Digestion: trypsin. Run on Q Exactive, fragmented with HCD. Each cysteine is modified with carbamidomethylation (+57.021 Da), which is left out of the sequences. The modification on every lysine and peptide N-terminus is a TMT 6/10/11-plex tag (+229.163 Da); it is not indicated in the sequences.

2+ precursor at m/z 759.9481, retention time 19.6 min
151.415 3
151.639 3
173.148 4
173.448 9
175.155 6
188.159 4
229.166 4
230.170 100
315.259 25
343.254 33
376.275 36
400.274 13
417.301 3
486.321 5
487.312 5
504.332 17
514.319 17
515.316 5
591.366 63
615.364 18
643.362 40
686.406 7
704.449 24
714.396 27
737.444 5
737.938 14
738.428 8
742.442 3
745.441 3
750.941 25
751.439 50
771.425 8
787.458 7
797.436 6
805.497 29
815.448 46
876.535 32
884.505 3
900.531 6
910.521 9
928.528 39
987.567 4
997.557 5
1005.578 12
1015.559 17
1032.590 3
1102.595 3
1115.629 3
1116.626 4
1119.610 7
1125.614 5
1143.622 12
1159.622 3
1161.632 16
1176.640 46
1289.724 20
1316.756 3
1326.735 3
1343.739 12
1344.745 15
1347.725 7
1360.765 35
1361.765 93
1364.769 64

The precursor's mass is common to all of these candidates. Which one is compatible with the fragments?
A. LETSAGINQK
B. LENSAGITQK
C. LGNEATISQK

It is C, LGNEATISQK. Matched b and y ions: 6 for A, 6 for B and 18 for C.

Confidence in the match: 0.99
Explained peaks: 230.170 = intact tag, 315.259 = a1, 343.254 = b1, 376.275 = y1, 400.274 = b2, 486.321 = a3, 487.312 = y2-NH3, 504.332 = y2, 514.319 = b3, 591.366 = y3, 615.364 = a4, 643.362 = b4, 686.406 = a5, 704.449 = y4, 714.396 = b5, 750.941 = p-H2O^2, 751.439 = p-NH3^2, 797.436 = b6-H2O, 805.497 = y5, 815.448 = b6, 876.535 = y6, 900.531 = a7, 910.521 = b7-H2O, 928.528 = b7, 987.567 = y7-H2O, 997.557 = b8-H2O, 1005.578 = y7, 1015.559 = b8, 1102.595 = y8-NH3, 1115.629 = a9, 1116.626 = a9+i, 1119.610 = y8, 1125.614 = b9-H2O, 1143.622 = b9, 1159.622 = y9-NH3, 1176.640 = y9